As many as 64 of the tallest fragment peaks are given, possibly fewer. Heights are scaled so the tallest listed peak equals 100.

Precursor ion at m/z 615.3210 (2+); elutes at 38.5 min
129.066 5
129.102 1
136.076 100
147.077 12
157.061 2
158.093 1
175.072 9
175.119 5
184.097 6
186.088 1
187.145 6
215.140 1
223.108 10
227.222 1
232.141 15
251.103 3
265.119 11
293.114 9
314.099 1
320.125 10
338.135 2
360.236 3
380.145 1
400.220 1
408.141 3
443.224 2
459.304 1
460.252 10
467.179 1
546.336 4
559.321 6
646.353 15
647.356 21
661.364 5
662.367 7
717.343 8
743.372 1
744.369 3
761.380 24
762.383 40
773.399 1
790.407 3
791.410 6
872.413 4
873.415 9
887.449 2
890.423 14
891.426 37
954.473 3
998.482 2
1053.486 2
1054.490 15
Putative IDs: {"TIQGIPEQTDK": "strong"}
Modifications: none
Molecular formula: C52H88N14O20
Calculated monoisotopic mass: 1228.6299 Da
Bond coverage: 4 of 10
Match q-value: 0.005
Protein's organism: Danio rerio
Precursor neutral mass: 1228.627 Da
Order not fixed by the main ion series: T1-I2, P6-K11
Marked peaks: {"717.343": "y(6)", "887.449": "y(8)", "215.140": "b(2)", "400.220": "b(4)", "129.102": "y(1)-H2O", "998.482": "y(9)-NH3", "187.145": "a(2)"}

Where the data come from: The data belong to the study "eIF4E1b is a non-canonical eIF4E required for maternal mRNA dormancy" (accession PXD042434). The sample analysed here came from Danio rerio. The digest was prepared with trypsin. Fragmented using HCD.